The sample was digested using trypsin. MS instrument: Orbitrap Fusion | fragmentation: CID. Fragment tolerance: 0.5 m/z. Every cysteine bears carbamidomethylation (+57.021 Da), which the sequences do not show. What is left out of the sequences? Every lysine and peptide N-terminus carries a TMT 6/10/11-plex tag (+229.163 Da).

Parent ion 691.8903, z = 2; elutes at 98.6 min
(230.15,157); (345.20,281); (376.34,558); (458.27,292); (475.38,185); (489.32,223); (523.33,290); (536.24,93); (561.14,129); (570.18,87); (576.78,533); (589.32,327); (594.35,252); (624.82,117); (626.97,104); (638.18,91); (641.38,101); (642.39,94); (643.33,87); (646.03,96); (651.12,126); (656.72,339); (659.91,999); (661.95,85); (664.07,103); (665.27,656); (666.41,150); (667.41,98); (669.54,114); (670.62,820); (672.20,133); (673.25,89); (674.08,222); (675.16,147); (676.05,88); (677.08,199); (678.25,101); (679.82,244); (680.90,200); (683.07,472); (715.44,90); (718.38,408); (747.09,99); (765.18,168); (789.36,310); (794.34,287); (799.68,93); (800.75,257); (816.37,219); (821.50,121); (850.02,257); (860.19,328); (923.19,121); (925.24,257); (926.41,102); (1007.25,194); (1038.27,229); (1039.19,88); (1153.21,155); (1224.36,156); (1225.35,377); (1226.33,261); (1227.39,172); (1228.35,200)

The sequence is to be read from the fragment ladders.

The 2+ precursor ion, m/z 691.8903, has neutral mass 1381.766 Da.

Beginning at water plus a proton (19.018), read the y ions from the C-terminus:
y1 376.34: +357.32 = K(+229.16)
y2 523.33: +146.99 = F
y3 594.35: +71.02 = A
y4 665.27: +70.92 = A
y5 794.34: +129.07 = E
MH+ minus the last y ion: 588.43 = residues left unassigned

b series (read from the N-terminus; start 1.007, a proton):
b1 345.20: +344.19 = D with the terminal +229.16
b2 458.27: +113.07 = L/I
b3 589.32: +131.05 = M
b4 718.38: +129.06 = E
b5 789.36: +70.98 = A
MH+ - H2O - last b ion: 575.40 = residues left unassigned

Sequence matched: DLMEAAFK (theoretical mass 1381.768 Da). Note that the steps do not separate L from I.

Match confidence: very strong
Assignments:
| m/z | ion |
|---|---|
| 665.27 | y4 |
| 376.34 | y1 |
| 683.07 | precursor-H2O(2+) |
| 718.38 | b4 |
| 589.32 | b3 |
| 789.36 | b5 |
| 458.27 | b2 |
| 523.33 | y2 |
| 794.34 | y5 |
| 345.20 | b1 |
| 594.35 | y3 |
| 666.41 | y4 13C |